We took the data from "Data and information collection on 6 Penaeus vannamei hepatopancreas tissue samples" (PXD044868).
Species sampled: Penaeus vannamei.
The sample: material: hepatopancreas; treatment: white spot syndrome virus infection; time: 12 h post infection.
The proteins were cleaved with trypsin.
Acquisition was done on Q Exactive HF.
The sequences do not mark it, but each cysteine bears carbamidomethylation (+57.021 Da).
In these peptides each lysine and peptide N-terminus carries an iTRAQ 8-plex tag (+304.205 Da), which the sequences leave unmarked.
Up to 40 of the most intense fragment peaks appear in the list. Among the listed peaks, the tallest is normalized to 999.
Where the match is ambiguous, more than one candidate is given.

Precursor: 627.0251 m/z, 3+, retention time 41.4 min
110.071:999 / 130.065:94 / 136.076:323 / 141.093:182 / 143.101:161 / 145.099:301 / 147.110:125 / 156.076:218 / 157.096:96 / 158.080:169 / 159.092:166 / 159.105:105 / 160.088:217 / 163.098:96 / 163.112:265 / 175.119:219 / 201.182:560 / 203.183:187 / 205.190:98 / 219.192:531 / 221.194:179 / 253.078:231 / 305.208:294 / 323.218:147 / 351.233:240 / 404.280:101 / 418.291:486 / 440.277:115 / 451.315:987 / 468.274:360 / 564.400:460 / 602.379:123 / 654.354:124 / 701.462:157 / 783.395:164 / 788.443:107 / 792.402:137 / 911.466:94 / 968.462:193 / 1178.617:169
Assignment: YWEQGPLHIK
Assignment confidence: 99%
Formula: C75[13C]14H135N21[15N]2O21; Calculated mass: 1878.0613 Da; Bonds covered: 8 of 9; Species: Penaeus vannamei; Measured neutral mass: 1878.053 Da; Residues the ladder does not order: P6-L7
Annotated peaks:
110.071,H immonium
136.076,Y immonium
159.092,W immonium
351.233,y3++
440.277,a1+
451.315,y1+
468.274,b1+
564.400,y2+
654.354,b2+
701.462,y3+
783.395,b3+
911.466,b4+
968.462,b5+
1178.617,b7+